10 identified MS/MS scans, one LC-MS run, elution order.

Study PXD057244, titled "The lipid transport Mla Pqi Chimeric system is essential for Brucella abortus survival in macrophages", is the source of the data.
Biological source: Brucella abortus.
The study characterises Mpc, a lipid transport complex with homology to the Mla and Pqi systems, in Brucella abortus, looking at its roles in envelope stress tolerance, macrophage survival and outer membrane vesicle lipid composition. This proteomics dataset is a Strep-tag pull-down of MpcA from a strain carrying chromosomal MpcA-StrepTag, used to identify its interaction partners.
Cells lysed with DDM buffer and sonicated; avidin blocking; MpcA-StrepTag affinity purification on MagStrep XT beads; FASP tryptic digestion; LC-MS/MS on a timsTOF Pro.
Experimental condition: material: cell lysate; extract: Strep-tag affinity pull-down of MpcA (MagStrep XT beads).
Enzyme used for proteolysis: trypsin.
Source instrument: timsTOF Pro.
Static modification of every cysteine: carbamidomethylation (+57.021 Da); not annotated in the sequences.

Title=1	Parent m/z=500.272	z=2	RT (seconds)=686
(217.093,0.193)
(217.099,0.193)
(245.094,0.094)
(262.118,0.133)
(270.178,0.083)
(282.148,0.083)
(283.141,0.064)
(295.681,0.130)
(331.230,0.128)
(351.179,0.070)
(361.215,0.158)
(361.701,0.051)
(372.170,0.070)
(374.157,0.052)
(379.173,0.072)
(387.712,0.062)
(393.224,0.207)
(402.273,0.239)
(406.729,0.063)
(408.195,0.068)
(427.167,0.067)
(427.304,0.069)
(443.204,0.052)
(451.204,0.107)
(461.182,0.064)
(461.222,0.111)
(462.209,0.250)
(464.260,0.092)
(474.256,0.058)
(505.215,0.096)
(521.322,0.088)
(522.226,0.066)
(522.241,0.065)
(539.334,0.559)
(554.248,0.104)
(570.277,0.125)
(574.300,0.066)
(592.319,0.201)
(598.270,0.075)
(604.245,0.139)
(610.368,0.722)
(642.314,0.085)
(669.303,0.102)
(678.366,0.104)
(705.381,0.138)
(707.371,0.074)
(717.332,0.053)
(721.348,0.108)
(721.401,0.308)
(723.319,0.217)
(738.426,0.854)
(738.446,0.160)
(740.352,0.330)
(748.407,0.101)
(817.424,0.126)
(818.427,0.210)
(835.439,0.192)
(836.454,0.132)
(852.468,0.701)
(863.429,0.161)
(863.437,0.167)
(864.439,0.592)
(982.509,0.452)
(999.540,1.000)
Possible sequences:
#1 FNQAHAALK: 99%
Ion assignments: y3 331.230; y4 402.273; y5 539.334; y6 610.368; y7 738.426; y8 852.468; b2 262.118; b4 461.222; b5 598.270; b6 669.303; b7 740.352; y7-NH3 721.401; y8-NH3 835.439; b2-NH3 245.094; b3-H2O 372.170; b4-H2O 443.204; b7-NH3 723.319; a5 570.277; parent 999.540; int(AHAA) 351.179; int(HAAL) 393.224; int(NQAH) 451.204

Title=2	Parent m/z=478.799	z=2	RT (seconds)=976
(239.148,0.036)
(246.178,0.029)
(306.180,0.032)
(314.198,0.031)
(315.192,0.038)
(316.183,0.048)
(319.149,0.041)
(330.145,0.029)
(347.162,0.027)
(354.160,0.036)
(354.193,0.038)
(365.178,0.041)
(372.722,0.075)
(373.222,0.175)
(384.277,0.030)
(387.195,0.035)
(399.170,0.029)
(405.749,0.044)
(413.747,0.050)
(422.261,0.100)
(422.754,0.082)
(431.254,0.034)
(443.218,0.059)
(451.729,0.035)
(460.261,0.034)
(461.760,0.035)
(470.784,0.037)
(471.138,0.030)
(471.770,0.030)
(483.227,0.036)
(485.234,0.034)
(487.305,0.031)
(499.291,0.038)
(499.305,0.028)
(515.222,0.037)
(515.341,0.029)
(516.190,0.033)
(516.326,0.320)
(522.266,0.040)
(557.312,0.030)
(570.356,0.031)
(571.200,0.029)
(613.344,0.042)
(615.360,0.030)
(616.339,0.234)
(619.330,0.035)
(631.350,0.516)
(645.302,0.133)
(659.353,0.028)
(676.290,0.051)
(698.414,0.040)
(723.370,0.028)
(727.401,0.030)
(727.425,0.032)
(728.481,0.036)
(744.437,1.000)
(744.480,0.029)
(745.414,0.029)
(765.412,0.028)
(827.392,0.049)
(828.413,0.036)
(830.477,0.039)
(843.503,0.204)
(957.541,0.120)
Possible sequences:
#1 IVLDNVRK: 99%
Ion assignments: y4 516.326; y5 631.350; y5++ 316.183; y6 744.437; y6++ 372.722; y7 843.503; y7++ 422.261; b7++ 405.749; y4-NH3 499.305; y5-H2O 613.344; y6-NH3 727.401; y7-NH3++ 413.747

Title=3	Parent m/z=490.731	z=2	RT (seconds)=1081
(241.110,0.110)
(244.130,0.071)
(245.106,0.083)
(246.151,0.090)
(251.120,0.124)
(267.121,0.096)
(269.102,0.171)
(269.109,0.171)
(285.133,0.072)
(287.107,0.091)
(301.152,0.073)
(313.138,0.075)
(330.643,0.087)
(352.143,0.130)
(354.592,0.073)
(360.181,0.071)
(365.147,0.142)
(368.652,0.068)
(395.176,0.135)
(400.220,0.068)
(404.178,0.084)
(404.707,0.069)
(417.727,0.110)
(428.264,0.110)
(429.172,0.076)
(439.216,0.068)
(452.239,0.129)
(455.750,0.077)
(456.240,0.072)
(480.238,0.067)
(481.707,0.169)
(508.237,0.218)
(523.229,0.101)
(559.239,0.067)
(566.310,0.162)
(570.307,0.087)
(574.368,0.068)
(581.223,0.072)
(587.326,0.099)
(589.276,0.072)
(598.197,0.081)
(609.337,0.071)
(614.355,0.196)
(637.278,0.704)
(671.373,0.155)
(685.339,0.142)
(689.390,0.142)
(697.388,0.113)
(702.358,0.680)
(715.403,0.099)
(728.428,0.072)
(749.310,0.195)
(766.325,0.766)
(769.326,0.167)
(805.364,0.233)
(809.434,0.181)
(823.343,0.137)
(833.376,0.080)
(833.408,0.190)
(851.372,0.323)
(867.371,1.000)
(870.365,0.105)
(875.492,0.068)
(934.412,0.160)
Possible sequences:
#1 ITEEMMAR: 99%
Ion assignments: y4 508.237; y5 637.278; y6 766.325; y7 867.371; y6-NH3 749.310

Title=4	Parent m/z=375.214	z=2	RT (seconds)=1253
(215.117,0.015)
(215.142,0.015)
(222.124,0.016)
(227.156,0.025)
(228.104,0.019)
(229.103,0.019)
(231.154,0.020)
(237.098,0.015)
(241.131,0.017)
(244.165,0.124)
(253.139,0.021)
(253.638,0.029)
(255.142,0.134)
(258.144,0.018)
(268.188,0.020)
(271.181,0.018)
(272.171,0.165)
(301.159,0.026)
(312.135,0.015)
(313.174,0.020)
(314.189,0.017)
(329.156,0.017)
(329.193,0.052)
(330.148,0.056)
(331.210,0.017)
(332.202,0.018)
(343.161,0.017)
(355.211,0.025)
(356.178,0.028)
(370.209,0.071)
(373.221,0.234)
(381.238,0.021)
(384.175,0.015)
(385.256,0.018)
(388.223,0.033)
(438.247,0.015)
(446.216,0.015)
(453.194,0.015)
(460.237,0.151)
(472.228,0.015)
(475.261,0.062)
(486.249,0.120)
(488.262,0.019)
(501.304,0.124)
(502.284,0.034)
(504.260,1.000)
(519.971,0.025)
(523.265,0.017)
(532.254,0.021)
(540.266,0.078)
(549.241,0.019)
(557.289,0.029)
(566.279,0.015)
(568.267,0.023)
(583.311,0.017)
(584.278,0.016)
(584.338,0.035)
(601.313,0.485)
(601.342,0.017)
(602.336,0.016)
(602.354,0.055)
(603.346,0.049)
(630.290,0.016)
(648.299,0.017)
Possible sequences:
#1 FTIGSPK: 90%
Ion assignments: y2 244.165; y4 388.223; y5 501.304; y6 602.354; y4-H2O 370.209; y6-H2O 584.338

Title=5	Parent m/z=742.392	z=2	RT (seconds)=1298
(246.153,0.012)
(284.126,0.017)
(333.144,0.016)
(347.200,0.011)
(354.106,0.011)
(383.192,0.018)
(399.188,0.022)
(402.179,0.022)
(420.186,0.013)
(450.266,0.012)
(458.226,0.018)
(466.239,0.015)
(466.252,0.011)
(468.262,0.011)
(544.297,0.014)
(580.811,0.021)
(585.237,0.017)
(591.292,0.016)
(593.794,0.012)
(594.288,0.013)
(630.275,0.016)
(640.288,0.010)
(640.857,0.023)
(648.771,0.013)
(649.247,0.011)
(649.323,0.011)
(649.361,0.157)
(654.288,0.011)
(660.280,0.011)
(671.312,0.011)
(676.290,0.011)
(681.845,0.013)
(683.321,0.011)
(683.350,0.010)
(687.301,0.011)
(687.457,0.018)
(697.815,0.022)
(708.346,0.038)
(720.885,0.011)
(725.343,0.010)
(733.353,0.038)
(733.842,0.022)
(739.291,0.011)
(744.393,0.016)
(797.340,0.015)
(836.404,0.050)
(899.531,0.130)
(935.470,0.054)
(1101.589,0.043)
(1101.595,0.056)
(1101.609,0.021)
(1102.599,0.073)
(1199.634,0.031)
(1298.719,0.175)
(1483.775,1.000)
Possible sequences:
#1 GEPVSDPDKIVTAR: 99%
Ion assignments: y2 246.153; y3 347.200; y6 687.457; y8 899.531; y8++ 450.266; y10 1101.589; y12++ 649.361; b3 284.126; b4 383.192; b8 797.340; y12-NH3++ 640.857; parent 1483.775

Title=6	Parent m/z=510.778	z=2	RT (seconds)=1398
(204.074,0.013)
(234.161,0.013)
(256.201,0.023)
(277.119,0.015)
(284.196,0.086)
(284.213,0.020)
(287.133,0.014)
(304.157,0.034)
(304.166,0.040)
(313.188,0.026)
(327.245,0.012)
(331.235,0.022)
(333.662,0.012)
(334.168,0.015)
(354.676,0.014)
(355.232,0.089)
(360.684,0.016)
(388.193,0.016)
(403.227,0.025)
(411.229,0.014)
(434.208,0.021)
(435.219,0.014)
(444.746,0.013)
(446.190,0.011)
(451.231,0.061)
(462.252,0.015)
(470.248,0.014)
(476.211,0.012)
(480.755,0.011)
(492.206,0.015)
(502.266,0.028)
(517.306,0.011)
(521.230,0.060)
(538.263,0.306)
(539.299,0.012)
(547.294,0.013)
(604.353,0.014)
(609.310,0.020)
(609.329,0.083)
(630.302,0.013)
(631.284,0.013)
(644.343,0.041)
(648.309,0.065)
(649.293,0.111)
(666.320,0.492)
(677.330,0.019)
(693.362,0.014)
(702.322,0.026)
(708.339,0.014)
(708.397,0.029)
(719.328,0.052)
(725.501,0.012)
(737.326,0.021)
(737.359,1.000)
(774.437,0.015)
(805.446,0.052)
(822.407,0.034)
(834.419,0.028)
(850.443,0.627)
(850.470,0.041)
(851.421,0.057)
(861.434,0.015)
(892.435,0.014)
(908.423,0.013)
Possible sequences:
#1 AVIAQSFER: 99%
Ion assignments: y2 304.166; y3 451.231; y4 538.263; y5 666.320; y5++ 333.662; y6 737.359; y7 850.443; b3 284.196; b4 355.232; y2-NH3 287.133; y3-NH3 434.208; y4-NH3 521.230; y5-H2O 648.309; y5-NH3 649.293; a3 256.201; parent-NH3++ 502.266; int(FE) 277.119; int(IAQ) 313.188; int(QSFE) 492.206

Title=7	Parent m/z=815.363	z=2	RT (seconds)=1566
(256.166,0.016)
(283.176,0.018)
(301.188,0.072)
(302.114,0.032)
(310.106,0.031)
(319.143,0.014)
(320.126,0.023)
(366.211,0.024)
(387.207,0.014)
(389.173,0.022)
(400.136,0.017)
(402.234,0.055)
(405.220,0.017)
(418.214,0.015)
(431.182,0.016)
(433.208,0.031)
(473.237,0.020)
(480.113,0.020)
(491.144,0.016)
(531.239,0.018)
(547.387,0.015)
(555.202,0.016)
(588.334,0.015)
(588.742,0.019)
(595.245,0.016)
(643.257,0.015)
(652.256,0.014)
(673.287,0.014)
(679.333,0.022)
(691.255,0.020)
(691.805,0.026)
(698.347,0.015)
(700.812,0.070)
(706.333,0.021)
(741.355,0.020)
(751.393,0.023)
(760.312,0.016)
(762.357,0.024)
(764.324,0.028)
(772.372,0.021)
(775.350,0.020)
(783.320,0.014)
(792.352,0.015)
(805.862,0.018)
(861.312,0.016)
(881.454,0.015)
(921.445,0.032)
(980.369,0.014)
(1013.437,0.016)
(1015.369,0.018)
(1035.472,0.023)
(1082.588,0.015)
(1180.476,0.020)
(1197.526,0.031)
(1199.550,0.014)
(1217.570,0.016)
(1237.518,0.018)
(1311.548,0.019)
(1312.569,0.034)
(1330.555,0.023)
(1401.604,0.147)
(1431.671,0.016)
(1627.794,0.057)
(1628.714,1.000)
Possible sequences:
#1 MSTLDSDEYSVTPGK: 90%
Ion assignments: y3 301.188; y4 402.234; y6 588.334; y7 751.393; y11 1197.526; y13++ 706.333; b3 320.126; b4 433.208; y3-H2O 283.176; b3-H2O 302.114; b12-H2O 1311.548

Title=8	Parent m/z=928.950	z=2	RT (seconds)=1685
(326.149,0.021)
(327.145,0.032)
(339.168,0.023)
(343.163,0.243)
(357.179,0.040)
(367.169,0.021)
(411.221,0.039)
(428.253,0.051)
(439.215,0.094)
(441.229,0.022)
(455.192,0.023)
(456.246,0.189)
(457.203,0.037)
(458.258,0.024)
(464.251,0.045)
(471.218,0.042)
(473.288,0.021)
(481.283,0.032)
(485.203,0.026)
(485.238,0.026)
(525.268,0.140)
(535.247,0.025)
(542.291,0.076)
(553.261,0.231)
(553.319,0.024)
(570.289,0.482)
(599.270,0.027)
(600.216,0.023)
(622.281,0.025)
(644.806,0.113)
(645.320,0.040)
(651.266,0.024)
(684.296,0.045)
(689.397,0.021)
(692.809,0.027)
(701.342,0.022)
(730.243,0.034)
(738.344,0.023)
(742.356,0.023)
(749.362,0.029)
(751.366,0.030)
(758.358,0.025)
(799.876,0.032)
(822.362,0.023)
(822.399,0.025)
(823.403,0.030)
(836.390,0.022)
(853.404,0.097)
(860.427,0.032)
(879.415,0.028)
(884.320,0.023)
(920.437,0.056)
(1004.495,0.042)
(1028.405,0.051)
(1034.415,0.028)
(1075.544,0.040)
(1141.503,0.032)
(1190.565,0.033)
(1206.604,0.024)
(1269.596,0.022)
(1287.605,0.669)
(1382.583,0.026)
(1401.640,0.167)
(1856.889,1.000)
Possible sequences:
#1 VNELNPDAGSGDEVEAIK: 99%
Ion assignments: y8 860.427; y10 1004.495; y11 1075.544; y12 1190.565; y13 1287.605; y14 1401.640; y14++ 701.342; y16++ 822.399; y17++ 879.415; b3 343.163; b4 456.246; b5 570.289; b8 853.404; y13-H2O 1269.596; y14-NH3++ 692.809; y15-NH3++ 749.362; b4-NH3 439.215; b5-NH3 553.261; b8-NH3 836.390; a4 428.253; a5 542.291; parent-NH3++ 920.437; parent 1856.889; int(NEL-H2O) 339.168; int(NEL) 357.179; int(NELN) 471.218; int(PDAGSG) 485.203

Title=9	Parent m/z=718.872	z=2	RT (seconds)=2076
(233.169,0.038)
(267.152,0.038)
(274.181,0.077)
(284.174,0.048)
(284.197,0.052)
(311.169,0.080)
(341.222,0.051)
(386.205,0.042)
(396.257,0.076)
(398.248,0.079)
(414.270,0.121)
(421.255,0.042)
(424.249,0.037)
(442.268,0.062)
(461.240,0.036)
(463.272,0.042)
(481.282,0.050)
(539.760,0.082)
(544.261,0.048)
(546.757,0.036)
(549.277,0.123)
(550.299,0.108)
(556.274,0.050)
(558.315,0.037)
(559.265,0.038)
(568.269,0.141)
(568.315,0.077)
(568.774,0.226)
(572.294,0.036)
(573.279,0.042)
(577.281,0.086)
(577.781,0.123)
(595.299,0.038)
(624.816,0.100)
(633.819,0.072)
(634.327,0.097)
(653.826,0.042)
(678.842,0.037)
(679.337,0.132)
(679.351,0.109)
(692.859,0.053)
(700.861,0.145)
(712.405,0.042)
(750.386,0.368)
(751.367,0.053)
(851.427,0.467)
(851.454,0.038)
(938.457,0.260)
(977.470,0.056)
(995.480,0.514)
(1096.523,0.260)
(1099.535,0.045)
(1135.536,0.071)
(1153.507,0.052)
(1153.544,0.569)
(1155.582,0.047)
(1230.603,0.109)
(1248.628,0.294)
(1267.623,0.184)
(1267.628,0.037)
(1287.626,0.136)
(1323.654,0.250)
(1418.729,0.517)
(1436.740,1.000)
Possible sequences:
#1 LGIGTGSTAEEFVR: 99%
Ion assignments: y3 421.255; y4 550.299; y5 679.337; y6 750.386; y7 851.427; y8 938.457; y9 995.480; y10 1096.523; y11 1153.544; y11++ 577.281; y12++ 633.819; y13 1323.654; b3 284.197; b4 341.222; b5 442.268; y9-H2O 977.470; y10-H2O++ 539.760; y11-H2O 1135.536; y11-H2O++ 568.269; y11-NH3++ 568.774; y12-H2O 1248.628; y12-H2O++ 624.816; y13-NH3++ 653.826; b5-H2O 424.249; b6-H2O 481.282; b7-H2O 568.315; a5 414.270; parent 1436.740; y11++ 13C 577.781

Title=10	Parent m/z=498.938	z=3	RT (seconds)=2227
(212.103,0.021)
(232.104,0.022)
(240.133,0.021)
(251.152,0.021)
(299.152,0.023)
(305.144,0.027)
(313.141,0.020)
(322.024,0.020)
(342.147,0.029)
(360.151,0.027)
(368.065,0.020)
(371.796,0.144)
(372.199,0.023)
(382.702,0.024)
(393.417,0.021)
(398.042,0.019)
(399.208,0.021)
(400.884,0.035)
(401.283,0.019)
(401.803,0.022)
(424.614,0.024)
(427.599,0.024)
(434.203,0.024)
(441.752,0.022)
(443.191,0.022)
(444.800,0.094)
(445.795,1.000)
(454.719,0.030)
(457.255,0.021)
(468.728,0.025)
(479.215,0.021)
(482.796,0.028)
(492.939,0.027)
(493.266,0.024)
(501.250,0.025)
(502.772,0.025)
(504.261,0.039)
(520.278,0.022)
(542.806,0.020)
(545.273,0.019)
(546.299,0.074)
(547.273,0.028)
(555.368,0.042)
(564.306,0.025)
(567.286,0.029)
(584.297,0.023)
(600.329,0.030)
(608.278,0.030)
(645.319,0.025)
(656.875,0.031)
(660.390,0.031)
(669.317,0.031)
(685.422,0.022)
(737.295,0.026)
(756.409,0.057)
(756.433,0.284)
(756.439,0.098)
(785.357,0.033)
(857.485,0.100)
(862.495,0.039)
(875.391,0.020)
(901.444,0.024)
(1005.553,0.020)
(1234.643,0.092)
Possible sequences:
#1 LFTEFTPLAGDRK: 90%
Ion assignments: y5 546.299; y7 756.439; y8 857.485; y11 1234.643; y4-H2O 457.255; parent-NH3+++ 493.266